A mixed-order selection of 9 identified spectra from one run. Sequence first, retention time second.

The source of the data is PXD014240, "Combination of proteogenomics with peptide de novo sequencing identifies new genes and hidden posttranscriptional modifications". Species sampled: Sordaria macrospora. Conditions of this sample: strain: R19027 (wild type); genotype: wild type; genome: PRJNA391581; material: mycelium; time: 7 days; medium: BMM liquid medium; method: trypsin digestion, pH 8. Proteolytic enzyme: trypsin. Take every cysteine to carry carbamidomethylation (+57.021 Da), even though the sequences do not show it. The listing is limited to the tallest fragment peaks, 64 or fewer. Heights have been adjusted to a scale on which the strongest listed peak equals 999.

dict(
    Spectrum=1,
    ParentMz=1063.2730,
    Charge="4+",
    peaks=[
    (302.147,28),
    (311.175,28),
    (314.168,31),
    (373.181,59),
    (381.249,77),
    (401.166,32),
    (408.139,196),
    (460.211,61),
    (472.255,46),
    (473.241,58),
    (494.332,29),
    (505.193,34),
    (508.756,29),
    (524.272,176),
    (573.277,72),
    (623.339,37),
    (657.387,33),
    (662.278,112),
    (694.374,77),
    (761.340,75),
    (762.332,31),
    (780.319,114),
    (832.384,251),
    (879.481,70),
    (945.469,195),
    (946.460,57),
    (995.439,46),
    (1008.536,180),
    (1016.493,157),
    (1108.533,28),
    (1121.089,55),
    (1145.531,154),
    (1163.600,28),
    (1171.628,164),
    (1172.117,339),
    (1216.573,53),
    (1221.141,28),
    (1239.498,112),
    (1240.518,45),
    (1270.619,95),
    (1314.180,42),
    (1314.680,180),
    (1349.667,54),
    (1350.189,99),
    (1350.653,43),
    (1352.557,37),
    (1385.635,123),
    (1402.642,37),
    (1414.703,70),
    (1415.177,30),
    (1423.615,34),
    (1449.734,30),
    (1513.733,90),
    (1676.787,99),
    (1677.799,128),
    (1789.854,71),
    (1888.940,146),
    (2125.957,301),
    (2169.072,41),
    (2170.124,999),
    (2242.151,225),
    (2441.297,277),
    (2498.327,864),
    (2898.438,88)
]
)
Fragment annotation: y19 (2170.124), y23 (2498.327), y22 (2441.297), b3 (408.139), y9 (1008.536), y4 (524.272), y21 2+ (1171.628), y16 (1888.940), b32-NH3 2+ (1677.799), y12 (1385.635), b7 (780.319), b12 (1239.498), y14 (1676.787), y11 (1270.619), y13 (1513.733), y27 (2898.438), internal-PAIV (381.249), y6 (694.374), y8 (879.481), y20 2+ (1121.089), y24 2+ (1314.180), y5 (623.339), b14 (1423.615), b4 (505.193), internal-AEAE (401.166), internal-LAE (314.168), y27 2+ (1449.734), internal-PAIVL (494.332), internal-PFG (302.147), y22 2+ (1221.141)
Sequence: DEYPFGASSDVALAEAEGVTAPAIVLYKDFDEGKAVFTEK
Conf.: almost certain
Eluted at 104.0 min

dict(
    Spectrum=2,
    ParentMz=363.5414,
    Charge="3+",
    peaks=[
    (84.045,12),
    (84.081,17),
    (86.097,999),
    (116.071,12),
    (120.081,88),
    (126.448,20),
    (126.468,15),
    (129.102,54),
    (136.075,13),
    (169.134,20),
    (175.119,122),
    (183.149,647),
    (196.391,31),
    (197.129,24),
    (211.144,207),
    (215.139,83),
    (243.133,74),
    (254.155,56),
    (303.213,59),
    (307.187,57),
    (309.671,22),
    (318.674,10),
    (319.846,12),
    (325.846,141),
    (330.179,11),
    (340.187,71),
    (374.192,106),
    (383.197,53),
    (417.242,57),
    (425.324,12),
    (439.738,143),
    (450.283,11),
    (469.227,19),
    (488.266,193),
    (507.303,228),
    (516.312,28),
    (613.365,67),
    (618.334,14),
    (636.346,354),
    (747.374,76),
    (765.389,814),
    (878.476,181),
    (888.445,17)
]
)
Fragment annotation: Imm-L/I (86.097), y6 (765.389), a2 (183.149), y5 (636.346), y4 (507.303), b2 (211.144), y8 2+ (488.266), y7 (878.476), y7 2+ (439.738), y8 3+ (325.846), y1 (175.119), y6-H2O 2+ (374.192), Imm-F (120.081), internal-IE-CO (215.139), y6-H2O (747.374), internal-IE (243.133), internal-PIE (340.187), y2 (303.213), y4 2+ (254.155), y6 2+ (383.197), y5-H2O 2+ (309.671), internal-PIEE (469.227), Imm-K-NH3 (84.081), y5-H2O (618.334), Imm-E-H2O (84.045), y3 (450.283), y5 2+ (318.674)
Sequence: LPIEEGFKR
Conf.: almost certain
Eluted at 26.5 min

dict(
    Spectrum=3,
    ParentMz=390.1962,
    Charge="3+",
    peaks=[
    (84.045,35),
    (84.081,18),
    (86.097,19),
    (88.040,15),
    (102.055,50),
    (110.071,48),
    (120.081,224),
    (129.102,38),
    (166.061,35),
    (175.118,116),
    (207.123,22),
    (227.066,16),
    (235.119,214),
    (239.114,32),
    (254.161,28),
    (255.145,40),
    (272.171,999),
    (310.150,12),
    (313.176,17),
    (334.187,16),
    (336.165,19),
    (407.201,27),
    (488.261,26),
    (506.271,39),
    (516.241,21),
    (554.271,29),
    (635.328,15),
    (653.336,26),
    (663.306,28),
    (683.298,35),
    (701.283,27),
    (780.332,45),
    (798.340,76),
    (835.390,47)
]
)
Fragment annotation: y2 (272.171), Imm-F (120.081), internal-PH (235.119), y1 (175.118), Imm-E (102.055), Imm-H (110.071), y7 (835.390), y2-NH3 (255.145), b5 (506.271), Imm-E-H2O (84.045), internal-HT (239.114), internal-PHTAF (554.271), y5 (663.306), y2-H2O (254.161), internal-PHTA (407.201), b6 (653.336), b5-H2O (488.261), internal-PH-CO (207.123), y4 (516.241), internal-PHT (336.165), b3 (334.187), b6-H2O (635.328), Imm-D (88.040), internal-HTA (310.150)
Sequence: VPHTAFEDPR
Conf.: almost certain
Eluted at 17.3 min

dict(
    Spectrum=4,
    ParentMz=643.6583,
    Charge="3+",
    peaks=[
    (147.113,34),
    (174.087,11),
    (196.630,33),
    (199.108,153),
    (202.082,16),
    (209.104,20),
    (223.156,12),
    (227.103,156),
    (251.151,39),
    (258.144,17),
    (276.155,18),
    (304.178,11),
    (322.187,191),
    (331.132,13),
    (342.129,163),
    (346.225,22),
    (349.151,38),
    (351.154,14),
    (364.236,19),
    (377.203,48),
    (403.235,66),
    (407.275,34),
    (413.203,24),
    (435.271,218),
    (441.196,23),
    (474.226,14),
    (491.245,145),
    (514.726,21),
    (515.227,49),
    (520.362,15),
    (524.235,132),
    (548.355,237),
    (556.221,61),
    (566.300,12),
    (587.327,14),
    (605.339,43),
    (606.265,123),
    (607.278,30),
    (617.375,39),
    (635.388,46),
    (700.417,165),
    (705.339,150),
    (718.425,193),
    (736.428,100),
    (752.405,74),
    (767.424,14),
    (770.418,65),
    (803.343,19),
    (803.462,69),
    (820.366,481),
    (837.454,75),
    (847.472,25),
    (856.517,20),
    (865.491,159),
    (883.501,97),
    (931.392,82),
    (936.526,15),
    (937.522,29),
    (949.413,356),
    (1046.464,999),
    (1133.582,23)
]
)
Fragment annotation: y9 (1046.464), y7 (820.366), y8 (949.413), b5 (548.355), b4 (435.271), b7-H2O (718.425), b3 (322.187), internal-PED (342.129), b8-H2O (865.491), internal-PE (227.103), internal-PE-CO (199.108), y6 (705.339), y4 (491.245), b7 (736.428), b8 (883.501), y8-H2O (931.392), internal-PEDVD (556.221), y9-NH3 2+ (515.227), y3 (377.203), b6 (635.388), internal-HL (251.151), b6-H2O (617.375), y1 (147.113), a4 (407.275), internal-PEDV (441.196), y9-H2O 2+ (514.726), internal-AH (209.104), internal-HLL (364.236), y7-NH3 (803.343), y2 (276.155), y2-H2O (258.144), a5 (520.362), internal-HL-CO (223.156), b3-H2O (304.178)
Sequence: IAHLLSTFPEDVDNTEK
Conf.: almost certain
Eluted at 50.3 min

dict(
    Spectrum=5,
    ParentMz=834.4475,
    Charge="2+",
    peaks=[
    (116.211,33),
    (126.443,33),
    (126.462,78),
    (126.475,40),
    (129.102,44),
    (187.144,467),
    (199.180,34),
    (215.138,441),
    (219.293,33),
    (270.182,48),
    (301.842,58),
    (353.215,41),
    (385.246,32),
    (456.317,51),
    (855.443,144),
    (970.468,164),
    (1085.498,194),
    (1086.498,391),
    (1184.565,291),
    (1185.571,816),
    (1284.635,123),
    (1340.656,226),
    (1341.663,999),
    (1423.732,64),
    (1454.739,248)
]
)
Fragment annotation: a2 (187.144), b2 (215.138), y9 (1184.565), y11 (1340.656), y8 (1085.498), y7 (970.468), y6 (855.443), internal-IGV (270.182), b4 (385.246)
Sequence: TLIGVVDDWYALFR
Conf.: almost certain
Eluted at 108.7 min

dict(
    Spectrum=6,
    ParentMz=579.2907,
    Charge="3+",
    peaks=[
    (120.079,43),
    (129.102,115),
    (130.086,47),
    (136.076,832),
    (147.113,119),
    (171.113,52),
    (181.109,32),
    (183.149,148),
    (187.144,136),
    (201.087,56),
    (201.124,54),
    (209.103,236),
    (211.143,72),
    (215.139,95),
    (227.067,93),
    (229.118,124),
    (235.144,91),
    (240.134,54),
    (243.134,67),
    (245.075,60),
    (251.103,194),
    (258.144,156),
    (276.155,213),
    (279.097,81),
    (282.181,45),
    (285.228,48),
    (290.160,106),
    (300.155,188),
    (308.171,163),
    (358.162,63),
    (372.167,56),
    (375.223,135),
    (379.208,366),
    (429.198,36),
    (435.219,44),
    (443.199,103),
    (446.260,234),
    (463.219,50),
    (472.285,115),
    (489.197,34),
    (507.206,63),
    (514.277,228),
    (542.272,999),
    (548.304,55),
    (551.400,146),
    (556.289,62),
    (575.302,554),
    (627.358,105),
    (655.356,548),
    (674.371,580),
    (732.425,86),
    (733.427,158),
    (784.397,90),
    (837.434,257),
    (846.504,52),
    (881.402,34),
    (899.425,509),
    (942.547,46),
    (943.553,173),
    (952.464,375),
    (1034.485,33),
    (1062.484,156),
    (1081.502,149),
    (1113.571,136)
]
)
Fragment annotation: b5 (542.272), Imm-Y (136.076), y6 (674.371), y5 (575.302), b6 (655.356), b8 (899.425), y8 (952.464), b4 (379.208), y7 (837.434), b2 (209.103), y4 (446.260), a5 (514.277), y2 (276.155), internal-DY-CO (251.103), internal-VEA (300.155), b3 (308.171), y2-H2O (258.144), b9 (1062.484), y9 (1081.502), y3 (375.223), internal-VE (229.118), y1 (147.113), y1-H2O (129.102), b3-H2O (290.160), a6 (627.358), internal-LE-CO (215.139), internal-ED-H2O (227.067), b7 (784.397), internal-DY (279.097), internal-LE (243.134), internal-LED (358.162), internal-EDYV (507.206), internal-ED (245.075), internal-EA (201.087), internal-VE-CO (201.124), internal-AV (171.113), internal-YVEA (463.219), y1-NH3 (130.086), internal-EAVE (429.198), a2 (181.109)
Sequence: HAVAYLEDYVEAVEK
Conf.: almost certain
Eluted at 63.0 min

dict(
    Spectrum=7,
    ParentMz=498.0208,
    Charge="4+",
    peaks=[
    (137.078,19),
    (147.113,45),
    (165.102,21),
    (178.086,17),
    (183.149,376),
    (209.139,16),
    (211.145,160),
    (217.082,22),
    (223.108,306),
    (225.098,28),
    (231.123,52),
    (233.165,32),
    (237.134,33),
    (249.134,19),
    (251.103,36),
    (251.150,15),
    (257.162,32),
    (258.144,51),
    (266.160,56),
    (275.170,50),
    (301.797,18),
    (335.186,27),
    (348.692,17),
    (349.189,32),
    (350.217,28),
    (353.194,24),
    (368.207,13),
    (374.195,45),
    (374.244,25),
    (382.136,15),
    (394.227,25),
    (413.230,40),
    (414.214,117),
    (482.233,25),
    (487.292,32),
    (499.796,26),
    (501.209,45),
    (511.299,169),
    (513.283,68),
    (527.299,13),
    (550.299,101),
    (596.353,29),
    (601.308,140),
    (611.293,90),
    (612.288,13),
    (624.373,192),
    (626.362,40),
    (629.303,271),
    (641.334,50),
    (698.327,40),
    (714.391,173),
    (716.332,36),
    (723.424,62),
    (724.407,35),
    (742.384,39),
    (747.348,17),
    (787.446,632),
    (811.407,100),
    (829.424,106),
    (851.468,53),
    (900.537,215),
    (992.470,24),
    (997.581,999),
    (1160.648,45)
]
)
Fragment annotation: y8 (997.581), y6 (787.446), internal-PI-CO (183.149), internal-SY-CO (223.108), b5 (629.303), y7 (900.537), y5 (624.373), a6 (714.391), y4 (511.299), internal-PI (211.145), a5 (601.308), internal-YLH (414.214), b7 (829.424), b7-H2O (811.407), b5-H2O (611.293), internal-YLHV (513.283), b2 (266.160), y2-NH3 (258.144), y2 (275.170), y9 (1160.648), internal-HSEF (501.209), y1 (147.113), b6 (742.384), internal-SY (251.103), internal-HV (237.134), y2-H2O (257.162), internal-PIYL (487.292), internal-HS (225.098), internal-LHV (350.217), b3-H2O (335.186), b4 (482.233), y6 2+ (394.227), y3 (374.244), b8 (992.470), b3 (353.194), internal-SE (217.082), b2-NH3 (249.134), internal-HV-CO (209.139), internal-LH (251.150), b5-NH3 (612.288), internal-IYLH (527.299)
Sequence: KHSEFISYPIYLHVQK
Conf.: almost certain
Eluted at 42.2 min

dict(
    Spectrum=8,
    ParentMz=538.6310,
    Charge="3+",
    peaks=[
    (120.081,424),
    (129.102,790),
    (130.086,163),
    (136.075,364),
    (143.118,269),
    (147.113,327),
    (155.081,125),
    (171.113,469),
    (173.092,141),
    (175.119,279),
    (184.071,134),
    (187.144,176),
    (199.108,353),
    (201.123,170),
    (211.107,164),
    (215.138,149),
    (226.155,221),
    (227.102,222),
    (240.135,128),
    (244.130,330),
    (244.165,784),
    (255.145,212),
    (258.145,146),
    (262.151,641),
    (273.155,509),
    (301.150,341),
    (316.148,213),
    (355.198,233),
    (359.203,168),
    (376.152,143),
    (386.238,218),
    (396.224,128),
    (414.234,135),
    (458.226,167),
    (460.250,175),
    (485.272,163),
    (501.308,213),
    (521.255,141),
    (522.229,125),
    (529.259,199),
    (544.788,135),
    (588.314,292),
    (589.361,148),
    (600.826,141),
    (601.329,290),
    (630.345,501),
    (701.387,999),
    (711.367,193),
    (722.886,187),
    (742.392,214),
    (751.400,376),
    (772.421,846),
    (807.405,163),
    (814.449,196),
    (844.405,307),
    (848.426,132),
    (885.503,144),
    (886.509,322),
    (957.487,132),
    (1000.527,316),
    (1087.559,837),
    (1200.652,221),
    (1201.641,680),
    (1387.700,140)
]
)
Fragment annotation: y6 (701.387), y7 (772.421), y10 (1087.559), y1-H2O (129.102), y2 (244.165), y5 (630.345), b2 (171.113), internal-EP-CO (199.108), internal-GSGV (301.150), internal-SGV (244.130), y1 (147.113), y9 (1000.527), a2 (143.118), y3-H2O (355.198), internal-EP (227.102), y2-H2O (226.155), y11 (1200.652), a5 (386.238), y15-NH3 2+ (742.392), internal-LSD (316.148), y4 (501.308), b8-H2O (711.367), internal-LS (201.123), internal-AEKE (458.226), y1-NH3 (130.086), b3 (258.145), y8 (885.503), y11 2+ (600.826), b5 (414.234), b3-H2O (240.135), b5-H2O (396.224)
Sequence: IGSGVLSDIAAEKEPK
Conf.: almost certain
Eluted at 41.6 min

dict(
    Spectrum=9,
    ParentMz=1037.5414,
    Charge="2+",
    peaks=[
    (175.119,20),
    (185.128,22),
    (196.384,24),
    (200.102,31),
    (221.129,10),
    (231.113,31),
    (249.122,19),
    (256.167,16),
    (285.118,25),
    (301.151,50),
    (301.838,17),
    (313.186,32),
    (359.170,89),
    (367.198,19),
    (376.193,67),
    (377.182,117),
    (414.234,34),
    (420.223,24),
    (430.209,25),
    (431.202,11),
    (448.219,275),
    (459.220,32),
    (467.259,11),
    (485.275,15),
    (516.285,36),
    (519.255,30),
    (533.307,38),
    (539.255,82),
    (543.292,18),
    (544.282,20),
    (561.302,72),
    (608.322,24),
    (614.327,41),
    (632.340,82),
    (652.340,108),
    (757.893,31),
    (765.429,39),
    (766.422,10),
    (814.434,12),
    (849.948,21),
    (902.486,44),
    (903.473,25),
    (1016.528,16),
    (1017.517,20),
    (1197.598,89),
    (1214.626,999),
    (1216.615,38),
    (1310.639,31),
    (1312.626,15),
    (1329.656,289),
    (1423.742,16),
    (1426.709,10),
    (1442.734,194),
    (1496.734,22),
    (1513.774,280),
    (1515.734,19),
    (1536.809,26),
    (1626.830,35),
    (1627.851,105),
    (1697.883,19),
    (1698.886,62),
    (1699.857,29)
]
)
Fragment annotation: y10 (1214.626), y11 (1329.656), y13 (1513.774), b4 (448.219), y12 (1442.734), b3 (377.182), y5 (652.340), b3-H2O (359.170), y10-NH3 (1197.598), b6 (632.340), y4 (539.255), b5 (561.302), y3 (376.193), b15 (1698.886), internal-TQA (301.151), y7 (902.486), b6-H2O (614.327), y6 (765.429), a5 (533.307), internal-TQAI (414.234), internal-QAI (313.186), internal-QA (200.102), b2-H2O (231.113), b4-H2O (430.209), a4 (420.223), y13-NH3 (1496.734), internal-AI (185.128), b15 2+ (849.948), b5-NH3 (544.282), y1 (175.119), y15 (1697.883), b2 (249.122), b5-H2O (543.292), internal-AIA (256.167), y8 (1016.528), y11-NH3 (1312.626), a2 (221.129)
Sequence: FTQAIALDPTNHILYSNR
Conf.: almost certain
Eluted at 58.7 min